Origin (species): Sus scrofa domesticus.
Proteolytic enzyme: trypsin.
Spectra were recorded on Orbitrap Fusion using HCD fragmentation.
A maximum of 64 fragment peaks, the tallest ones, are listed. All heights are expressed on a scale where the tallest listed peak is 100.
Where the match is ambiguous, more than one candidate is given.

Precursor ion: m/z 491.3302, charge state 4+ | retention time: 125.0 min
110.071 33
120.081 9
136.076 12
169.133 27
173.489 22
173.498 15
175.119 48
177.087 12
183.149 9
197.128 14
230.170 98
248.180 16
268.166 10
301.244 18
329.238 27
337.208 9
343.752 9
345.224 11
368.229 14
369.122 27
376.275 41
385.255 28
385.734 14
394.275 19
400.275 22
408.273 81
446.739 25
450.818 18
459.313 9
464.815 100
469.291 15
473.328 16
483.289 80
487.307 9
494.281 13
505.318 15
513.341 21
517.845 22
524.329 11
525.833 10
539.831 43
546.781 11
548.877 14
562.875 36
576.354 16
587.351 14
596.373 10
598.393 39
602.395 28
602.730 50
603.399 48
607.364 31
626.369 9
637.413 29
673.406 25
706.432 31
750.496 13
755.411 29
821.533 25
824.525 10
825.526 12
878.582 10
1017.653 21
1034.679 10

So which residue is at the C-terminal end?
Arginine, i.e. R.

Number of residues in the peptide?
It has 13 residues.

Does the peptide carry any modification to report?
Yes, the peptide bears a TMT 6/10/11-plex tag on the N-terminus and a TMT 6/10/11-plex tag on K2.

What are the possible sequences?
[TMT6plex]-VK[TMT6plex]ELPVAILRPLR
Match confidence: secure, 99%

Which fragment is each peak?
175.119 [y1], 385.255 [y3], 1034.679 [y9], 517.845 [y9(2+)], 329.238 [b1], 343.752 [b2(2+)], 408.273 [b3(2+)], 464.815 [b4(2+)], 513.341 [b5(2+)], 562.875 [b6(2+)], 598.393 [b7(2+)], 368.229 [y3-NH3], 524.329 [y4-NH3], 637.413 [y5-NH3], 750.496 [y6-NH3], 821.533 [y7-NH3], 1017.653 [y9-NH3], 301.244 [a1], 268.166 [internal PVA], 230.170 [whole tag]

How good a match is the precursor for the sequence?
The computed m/z is 491.3303; the error is therefore -0.1 ppm.

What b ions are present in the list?
b1, b2, b3, b4, b5, b6 and b7.

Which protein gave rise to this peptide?
Obscurin (OBSCN, A0A8W4FKS7), residues 2582 to 2594 (other genes whose proteins hold it: 4).

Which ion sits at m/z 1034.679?
m/z 1034.679 is assigned as y9, that is, the last 9 residues (PVAILRPLR), charge 1+.